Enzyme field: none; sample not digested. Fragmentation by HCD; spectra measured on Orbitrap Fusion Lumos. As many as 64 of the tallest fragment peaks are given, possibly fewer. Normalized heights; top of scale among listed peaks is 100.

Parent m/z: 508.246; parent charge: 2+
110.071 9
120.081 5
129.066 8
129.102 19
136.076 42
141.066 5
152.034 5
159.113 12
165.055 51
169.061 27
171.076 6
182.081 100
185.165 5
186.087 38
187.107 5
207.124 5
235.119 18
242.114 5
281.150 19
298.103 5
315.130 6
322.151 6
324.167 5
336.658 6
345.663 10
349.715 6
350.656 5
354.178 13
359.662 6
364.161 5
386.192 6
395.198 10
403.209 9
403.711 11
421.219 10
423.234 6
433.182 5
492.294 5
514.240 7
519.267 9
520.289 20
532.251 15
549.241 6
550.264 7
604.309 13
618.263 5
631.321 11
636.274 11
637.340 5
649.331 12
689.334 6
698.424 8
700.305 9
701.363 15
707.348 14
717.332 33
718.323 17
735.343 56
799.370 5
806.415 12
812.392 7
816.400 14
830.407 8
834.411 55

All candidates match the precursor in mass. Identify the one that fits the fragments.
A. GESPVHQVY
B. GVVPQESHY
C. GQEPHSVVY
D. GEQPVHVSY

C, peptide GQEPHSVVY. How many b and y ions match? 4 for A, 2 for B, 11 for C and 5 for D.

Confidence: 99%
Matched peaks:
mz,ion
110.07,immonium H
136.08,immonium Y
159.11,internal SV-CO
169.06,b_2-NH3
182.08,y_1
186.09,b_2
187.11,internal SV
207.12,internal PH-CO
235.12,internal PH
281.15,y_2
298.10,b_3-NH3
315.13,b_3
322.15,internal PHS
324.17,internal HSV
359.66,b_7-NH3++
364.16,internal EPH
421.22,internal PHSV
423.23,internal HSVV
520.29,internal PHSVV
549.24,b_5
604.31,y_5
618.26,b_6-H2O
636.27,b_6
701.36,y_6
707.35,a_7
717.33,b_7-H2O
718.32,b_7-NH3
735.34,b_7
806.42,a_8
812.39,y_7-H2O
816.40,b_8-H2O
830.41,y_7
834.41,b_8